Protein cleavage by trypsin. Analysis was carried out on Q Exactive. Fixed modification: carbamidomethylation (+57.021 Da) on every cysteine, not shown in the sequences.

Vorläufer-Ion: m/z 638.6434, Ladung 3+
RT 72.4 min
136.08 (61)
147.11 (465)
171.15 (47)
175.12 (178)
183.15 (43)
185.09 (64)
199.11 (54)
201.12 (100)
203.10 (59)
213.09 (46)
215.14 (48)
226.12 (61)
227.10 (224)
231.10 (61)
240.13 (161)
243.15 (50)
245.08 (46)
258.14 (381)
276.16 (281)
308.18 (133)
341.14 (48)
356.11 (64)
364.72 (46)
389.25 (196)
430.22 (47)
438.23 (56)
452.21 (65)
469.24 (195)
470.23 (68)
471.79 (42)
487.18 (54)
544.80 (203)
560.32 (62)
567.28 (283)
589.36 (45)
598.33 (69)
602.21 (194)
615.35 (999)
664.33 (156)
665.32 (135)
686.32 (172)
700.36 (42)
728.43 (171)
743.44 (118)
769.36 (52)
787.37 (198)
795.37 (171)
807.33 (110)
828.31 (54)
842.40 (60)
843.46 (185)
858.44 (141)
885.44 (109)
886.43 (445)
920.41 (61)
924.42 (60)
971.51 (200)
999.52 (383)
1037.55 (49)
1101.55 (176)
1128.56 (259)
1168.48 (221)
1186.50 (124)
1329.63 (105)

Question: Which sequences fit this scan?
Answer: ETKPEPMEEDLPENKK, 99%

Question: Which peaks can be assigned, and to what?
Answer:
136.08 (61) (n/a)
147.11 (465) (y1+)
171.15 (47) (n/a)
175.12 (178) (n/a)
183.15 (43) (n/a)
185.09 (64) (n/a)
199.11 (54) (internal PE-CO)
201.12 (100) (n/a)
203.10 (59) (a2+)
213.09 (46) (b2-H2O+)
215.14 (48) (n/a)
226.12 (61) (n/a)
227.10 (224) (internal PE)
231.10 (61) (b2+)
240.13 (161) (n/a)
243.15 (50) (internal NK)
245.08 (46) (internal ED)
258.14 (381) (n/a)
276.16 (281) (n/a)
308.18 (133) (y5++)
341.14 (48) (internal PEN)
356.11 (64) (n/a)
364.72 (46) (y6++)
389.25 (196) (y3+)
430.22 (47) (n/a)
438.23 (56) (b4-H2O+)
452.21 (65) (n/a)
469.24 (195) (internal PENK)
470.23 (68) (n/a)
471.79 (42) (n/a)
487.18 (54) (internal EPME)
544.80 (203) (n/a)
560.32 (62) (n/a)
567.28 (283) (b5-H2O+)
589.36 (45) (n/a)
598.33 (69) (y5-NH3+)
602.21 (194) (internal PMEED)
615.35 (999) (y5+)
664.33 (156) (b6-H2O+)
665.32 (135) (y11++)
686.32 (172) (n/a)
700.36 (42) (n/a)
728.43 (171) (y6+)
743.44 (118) (n/a)
769.36 (52) (y13-H2O++)
787.37 (198) (n/a)
795.37 (171) (b7-H2O+)
807.33 (110) (n/a)
828.31 (54) (n/a)
842.40 (60) (y14++)
843.46 (185) (y7+)
858.44 (141) (n/a)
885.44 (109) (n/a)
886.43 (445) (n/a)
920.41 (61) (n/a)
924.42 (60) (b8-H2O+)
971.51 (200) (n/a)
999.52 (383) (n/a)
1037.55 (49) (n/a)
1101.55 (176) (y9+)
1128.56 (259) (n/a)
1168.48 (221) (b10-H2O+)
1186.50 (124) (b10+)
1329.63 (105) (y11+)

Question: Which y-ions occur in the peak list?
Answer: y1, y3, y5, y6, y7, y9, y11 and y14.